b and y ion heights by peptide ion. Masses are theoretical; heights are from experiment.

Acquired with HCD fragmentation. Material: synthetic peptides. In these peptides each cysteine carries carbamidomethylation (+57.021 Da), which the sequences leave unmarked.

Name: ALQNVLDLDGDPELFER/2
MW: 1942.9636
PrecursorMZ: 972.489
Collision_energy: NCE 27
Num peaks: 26
175.119 77 y1+
185.128 83 b2+
304.162 90 y2+
313.187 157 b3+
427.230 226 b4+
451.230 143 y3+
526.298 506 b5+
564.314 93 y4+
639.382 122 b6+
693.357 15 y5+
709.844 6 y12++
754.409 109 b7+
790.409 999 y6+
867.493 82 b8+
880.429 30 y15++
905.436 61 y7+
962.458 418 y8+
982.520 40 b9+
1039.542 19 b10+
1077.485 485 y9+
1154.569 35 b11+
1190.569 285 y10+
1305.596 573 y11+
1418.680 762 y12+
1517.748 98 y13+
1631.791 118 y14+

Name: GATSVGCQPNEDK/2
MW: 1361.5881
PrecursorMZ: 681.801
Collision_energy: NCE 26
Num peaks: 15
129.066 29 b2+
230.114 110 b3+
262.140 87 y2+
317.146 55 b4+
391.182 55 y3+
416.214 113 b5+
523.732 78 y9++
567.248 125 y10++
602.278 394 y5+
617.772 123 y11++
858.377 376 b9+
890.367 145 y7+
947.389 999 y8+
1046.457 196 y9+
1133.489 114 y10+

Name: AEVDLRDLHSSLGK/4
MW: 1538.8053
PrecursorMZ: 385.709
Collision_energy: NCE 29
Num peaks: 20
147.113 505 y1+
201.087 667 b2+
204.134 708 y2+
314.674 540 y6++
317.218 265 y3+
338.189 23 y9+++
371.216 578 y7++
375.884 501 y10+++
404.250 289 y4+
414.226 172 y11+++
415.182 24 b4+
447.249 316 y12+++
490.263 256 y13+++
491.282 999 y5+
525.272 31 b9++
563.322 362 y10++
568.788 65 b10++
620.836 571 y11++
628.341 197 y6+
670.370 34 y12++

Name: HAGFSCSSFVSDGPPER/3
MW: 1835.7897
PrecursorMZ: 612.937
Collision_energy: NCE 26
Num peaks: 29
175.119 15 y1+
209.103 13 b2+
249.637 107 y4++
278.148 13 y5++
330.632 33 b6++
374.148 10 b7++
379.177 12 y7++
401.214 48 y3+
413.193 16 b4+
417.664 33 b8++
428.712 61 y8++
491.198 50 b9++
498.267 305 y4+
500.225 38 b5+
502.246 13 y9++
540.732 70 b10++
555.289 484 y5+
584.248 71 b11++
660.256 50 b6+
670.315 274 y6+
747.288 69 b7+
757.348 999 y7+
834.320 255 b8+
856.416 325 y8+
981.388 529 b9+
1003.484 108 y9+
1080.457 115 b10+
1090.516 39 y10+
1339.537 52 b13+

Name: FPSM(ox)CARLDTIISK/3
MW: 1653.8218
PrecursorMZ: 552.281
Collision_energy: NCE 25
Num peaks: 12
147.113 254 y1+
234.145 247 y2+
245.128 196 b2+
347.229 57 y3+
561.361 65 y5+
588.824 99 y10++
654.807 151 b11++
662.342 84 y11++
705.858 999 y12++
711.349 64 b12++
754.384 732 y13++
1195.523 33 b10+

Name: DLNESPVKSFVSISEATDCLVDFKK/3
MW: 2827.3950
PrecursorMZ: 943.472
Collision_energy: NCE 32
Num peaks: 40
147.113 306 y1+
229.118 486 b2+
275.208 339 y2+
343.161 369 b3+
422.276 545 y3+
455.247 164 y7++
472.204 365 b4+
485.746 72 b9++
512.760 81 y8++
537.303 750 y4+
559.236 221 b5+
563.284 243 y9++
598.803 231 y10++
608.814 140 b11++
636.372 403 y5+
652.330 132 b12++
706.840 362 y12++
749.456 232 y6+
752.388 111 b14++
763.382 92 y13++
856.432 126 y15++
883.452 124 b8+
909.486 578 y7+
970.484 256 b9+
1024.513 640 y8+
1037.530 85 y18++
1117.552 462 b10+
1125.561 999 y9+
1135.590 275 y20++
1146.557 84 b21++
1179.106 192 y21++
1196.598 903 y10+
1216.621 385 b11+
1243.628 107 y22++
1303.653 344 b12+
1325.641 519 y11+
1412.673 863 y12+
1416.737 187 b13+
1525.757 114 y13+
1612.789 220 y14+

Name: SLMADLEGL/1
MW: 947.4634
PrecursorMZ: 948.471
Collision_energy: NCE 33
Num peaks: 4
201.123 999 b2+
332.164 480 b3+
403.201 301 b4+
518.228 406 b5+

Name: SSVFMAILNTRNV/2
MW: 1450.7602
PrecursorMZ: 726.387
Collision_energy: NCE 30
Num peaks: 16
118.086 65 y1+
175.071 70 b2+
232.129 72 y2+
274.140 318 b3+
388.230 85 y3+
421.208 207 b4+
489.278 187 y4+
603.321 615 y5+
623.286 167 b6+
716.405 933 y6+
736.370 54 b7+
829.489 758 y7+
900.526 999 y8+
1031.567 694 y9+
1178.635 455 y10+
1277.703 53 y11+

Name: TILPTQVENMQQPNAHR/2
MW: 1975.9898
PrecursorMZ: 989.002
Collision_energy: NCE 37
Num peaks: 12
175.119 866 y1+
215.139 865 b2+
497.258 174 y4+
594.311 999 y5+
722.369 325 y6+
850.428 435 y7+
981.468 419 y8+
1095.511 593 y9+
1224.554 780 y10+
1323.622 454 y11+
1552.729 284 y13+
1649.781 496 y14+

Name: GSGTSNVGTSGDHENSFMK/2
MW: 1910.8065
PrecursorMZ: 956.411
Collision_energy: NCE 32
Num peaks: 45
145.061 29 b2+
147.113 117 y1+
202.082 107 b3+
278.153 173 y2+
303.130 95 b4+
390.162 24 b5+
425.222 80 y3+
504.205 49 b6+
512.254 97 y4+
532.727 5 y9++
576.243 24 y10++
603.273 118 b7+
626.297 180 y5+
626.767 23 y11++
655.278 98 y12++
660.295 17 b8+
700.787 15 b15++
704.812 76 y13++
744.303 26 b16++
755.339 144 y6+
761.342 12 b9+
761.833 57 y14++
805.349 89 y15++
817.838 6 b17++
848.374 7 b10+
855.873 19 y16++
883.358 8 b18++
884.384 46 y17++
892.398 348 y7+
927.900 15 y18++
1007.425 44 y8+
1020.423 10 b12+
1064.447 183 y9+
1151.479 291 y10+
1157.482 29 b13+
1252.526 174 y11+
1286.524 31 b14+
1309.548 999 y12+
1400.567 23 b15+
1408.616 185 y13+
1487.599 19 b16+
1522.659 81 y14+
1609.691 70 y15+
1634.668 25 b17+
1765.708 14 b18+

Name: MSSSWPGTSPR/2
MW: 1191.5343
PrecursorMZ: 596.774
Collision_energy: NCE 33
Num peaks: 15
175.119 32 y1+
219.080 66 b2+
272.172 21 y2+
306.112 13 b3+
307.666 62 y6++
359.204 26 y3+
393.144 15 b4+
400.706 21 y7++
460.251 13 y4+
517.273 54 y5+
614.326 999 y6+
800.405 99 y7+
887.437 68 y8+
974.469 104 y9+
1061.501 71 y10+